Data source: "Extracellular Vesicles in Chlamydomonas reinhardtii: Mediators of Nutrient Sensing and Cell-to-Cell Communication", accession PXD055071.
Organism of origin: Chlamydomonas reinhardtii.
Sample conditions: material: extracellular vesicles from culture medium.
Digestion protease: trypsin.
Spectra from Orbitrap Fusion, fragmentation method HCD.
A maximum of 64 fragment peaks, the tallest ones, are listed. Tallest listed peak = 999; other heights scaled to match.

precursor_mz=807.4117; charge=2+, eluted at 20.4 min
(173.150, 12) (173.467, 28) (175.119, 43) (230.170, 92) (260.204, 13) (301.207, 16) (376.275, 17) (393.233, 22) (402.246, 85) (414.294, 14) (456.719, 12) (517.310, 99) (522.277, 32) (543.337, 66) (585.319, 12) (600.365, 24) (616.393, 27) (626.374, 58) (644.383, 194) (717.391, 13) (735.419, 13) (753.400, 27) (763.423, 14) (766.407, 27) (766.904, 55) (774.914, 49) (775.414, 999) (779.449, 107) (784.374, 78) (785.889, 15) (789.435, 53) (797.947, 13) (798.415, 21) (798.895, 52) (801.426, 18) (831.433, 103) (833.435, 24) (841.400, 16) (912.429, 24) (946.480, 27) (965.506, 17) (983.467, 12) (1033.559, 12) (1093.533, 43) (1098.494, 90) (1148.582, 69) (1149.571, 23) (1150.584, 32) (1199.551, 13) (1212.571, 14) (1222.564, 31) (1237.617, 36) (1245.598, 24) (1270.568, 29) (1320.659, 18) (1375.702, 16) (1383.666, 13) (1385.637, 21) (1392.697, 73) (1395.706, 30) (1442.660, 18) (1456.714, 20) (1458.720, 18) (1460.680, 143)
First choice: (+229.16)-M(+15.99)SGQFTISDLNR
Probability correct: 90%
Chemical formula: C65[13C]4H113N18[15N]O23S
Theoretical neutral mass: 1612.8082 Da
Mass error: +0.4 ppm
Bond coverage: 6 of 11
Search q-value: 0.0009
Ion assignments: y1 175.119, y3 402.246, y6 717.391, y8 965.506, y10 1150.584, y11 1237.617, b9 1212.571, b4-CH4SO 585.319, b6-CH4SO 833.435, b8-CH4SO 1033.559, b9-CH4SO 1148.582, b11-CH4SO 1375.702, prec-CH4SO^2 775.414, prec-NH3^2 798.895, tag ion 230.170